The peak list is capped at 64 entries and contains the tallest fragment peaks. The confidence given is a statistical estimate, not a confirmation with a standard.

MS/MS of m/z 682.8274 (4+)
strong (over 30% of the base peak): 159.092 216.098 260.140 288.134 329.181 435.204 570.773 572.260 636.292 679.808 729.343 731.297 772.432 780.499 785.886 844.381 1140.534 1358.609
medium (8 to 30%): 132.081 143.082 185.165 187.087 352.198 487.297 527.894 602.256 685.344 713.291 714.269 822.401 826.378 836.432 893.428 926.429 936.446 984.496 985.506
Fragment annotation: 435.204 -> y3; 572.260 -> y4; 685.344 -> y5; 822.401 -> y6; 936.446 -> y7; 1140.534 -> y9; 570.773 -> y9++; 636.292 -> y10++; 1358.609 -> y11; 679.808 -> y11++; 729.343 -> y12++; 785.886 -> y13++; 893.428 -> y15++; 288.134 -> b2; 602.256 -> b5; 731.297 -> b6; 844.381 -> b7; 713.291 -> b6-H2O; 714.269 -> b6-NH3; 826.378 -> b7-H2O; 926.429 -> b8-NH3; 260.140 -> a2; 216.098 -> internal-SQ; 329.181 -> internal-SQL; 159.092 -> imm W
Interpretation: TWANEEIVSQLVSMGFNHLHC[Carbamidomethyl]QK
ID confidence: 0.99
Other candidates: n/a
Modifications: carbamidomethylation on C21
Elemental formula: C119H182N34O36S2
Bonds covered: 15 of 22
Protein match: Ubiquitin carboxyl-terminal hydrolase (KK1_044075, A0A151QXE0)
Residues whose order the peaks leave open: T1-W2, A3-E5, S9-Q10, G15-F16, C21-K23

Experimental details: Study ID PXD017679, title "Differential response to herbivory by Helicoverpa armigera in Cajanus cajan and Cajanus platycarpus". Sampled organism(s): Cajanus cajan. Proteins were digested with trypsin. The data come from Q Exactive HF.